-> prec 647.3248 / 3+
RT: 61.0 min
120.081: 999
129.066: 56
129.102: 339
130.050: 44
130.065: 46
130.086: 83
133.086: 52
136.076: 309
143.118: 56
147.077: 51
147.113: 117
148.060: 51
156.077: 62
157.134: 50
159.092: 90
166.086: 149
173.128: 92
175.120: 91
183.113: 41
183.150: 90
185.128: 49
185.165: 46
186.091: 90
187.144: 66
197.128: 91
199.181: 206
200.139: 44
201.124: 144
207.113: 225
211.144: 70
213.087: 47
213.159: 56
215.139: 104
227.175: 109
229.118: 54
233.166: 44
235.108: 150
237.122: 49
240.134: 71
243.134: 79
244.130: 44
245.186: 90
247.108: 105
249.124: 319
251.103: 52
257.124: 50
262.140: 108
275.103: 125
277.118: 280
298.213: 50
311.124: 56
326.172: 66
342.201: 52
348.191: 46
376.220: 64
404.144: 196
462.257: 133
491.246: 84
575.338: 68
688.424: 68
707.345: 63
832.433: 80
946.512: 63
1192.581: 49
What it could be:
1. FELTEKDMEELLSLDK, probability 99%
Mods: none; Molecular formula: C85H138N18O31S; Backbone bonds with an ion: 9 of 15; Observed mass: 1938.953 Da; Residues the ladder does not order: F1-E2, L3-T4, E5-K6, D7-M8, S13-L14
Annotation: 120.08 [immonium F]; 129.10 [y1-18]; 130.09 [y1-17]; 147.11 [y1]; 244.13 [y2-18]; 249.12 [a2]; 262.14 [y2]; 277.12 [b2]; 462.26 [y4]; 491.25 [b4]; 575.34 [y5]; 688.42 [y6]; 832.43 [y14^2]; 946.51 [y8]; 1192.58 [y10]

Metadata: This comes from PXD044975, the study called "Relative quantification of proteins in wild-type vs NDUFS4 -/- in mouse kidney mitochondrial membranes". Taxonomy: Mus musculus. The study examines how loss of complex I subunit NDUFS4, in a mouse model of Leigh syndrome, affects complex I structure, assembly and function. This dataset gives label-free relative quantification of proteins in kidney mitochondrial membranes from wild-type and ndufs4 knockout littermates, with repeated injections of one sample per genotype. Experimental condition: material: kidney mitochondrial membranes; genotype: Ndufs4 knockout (-/-); health: Leigh syndrome model; time: age 4-5 weeks. Protein cleavage by trypsin. Instrument and fragmentation method: Q Exactive HF, HCD.